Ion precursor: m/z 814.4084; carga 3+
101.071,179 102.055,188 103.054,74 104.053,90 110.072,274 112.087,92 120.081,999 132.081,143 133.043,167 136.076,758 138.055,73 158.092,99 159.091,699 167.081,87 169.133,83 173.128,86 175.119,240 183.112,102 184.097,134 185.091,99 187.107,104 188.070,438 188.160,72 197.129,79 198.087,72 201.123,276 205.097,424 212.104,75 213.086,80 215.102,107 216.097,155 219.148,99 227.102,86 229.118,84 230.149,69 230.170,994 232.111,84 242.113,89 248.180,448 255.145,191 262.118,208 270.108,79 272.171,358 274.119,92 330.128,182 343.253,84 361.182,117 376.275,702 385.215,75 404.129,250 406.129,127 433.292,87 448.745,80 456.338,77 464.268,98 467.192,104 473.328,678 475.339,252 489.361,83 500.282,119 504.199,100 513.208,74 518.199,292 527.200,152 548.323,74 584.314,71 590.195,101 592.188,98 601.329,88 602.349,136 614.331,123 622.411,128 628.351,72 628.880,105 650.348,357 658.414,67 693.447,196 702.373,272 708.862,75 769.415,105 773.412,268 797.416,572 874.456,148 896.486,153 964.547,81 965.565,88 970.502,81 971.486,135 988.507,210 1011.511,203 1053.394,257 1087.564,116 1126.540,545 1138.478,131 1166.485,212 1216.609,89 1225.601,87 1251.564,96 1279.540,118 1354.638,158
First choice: [TMT6plex]-FSWFVDDVEVNTATTK[Succinyl]PR - 90%
PTMs: a TMT 6/10/11-plex tag on the N-terminus and succinylation on K16
Calculated monoisotopic mass: 2440.2113 Da
Precursor mass error: -3.3 ppm
Intensity explained: 41%
Bond coverage: 16 of 17
Protein match: Ig-like domain-containing protein (A0A3Q1M3L6)
Order not shown by the fragments: F1-S2
Explained peaks:
immonium E: 102.055
immonium R-NH3: 112.087
immonium F: 120.081
y1-NH3: 158.092
immonium W: 159.091
y1: 175.119
cleaved tag: 230.170
y2-NH3: 255.145
y2: 272.171
internal-VDD: 330.128
b2: 464.268
y3: 500.282
y4: 601.329
b3: 650.348
y5: 702.373
y6: 773.412
b4: 797.416
y7: 874.456
b5: 896.486
y8-H2O: 970.502
y8-NH3: 971.486
y8: 988.507
b6: 1011.511
y9: 1087.564
b7: 1126.540
y10: 1216.609
b8: 1225.601
b9: 1354.638

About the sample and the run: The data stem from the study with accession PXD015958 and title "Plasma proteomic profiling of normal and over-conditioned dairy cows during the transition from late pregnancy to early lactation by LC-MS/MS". The sample derives from Bos taurus. Proteins were proteolysed with trypsin. The instrument used was Q Exactive Plus.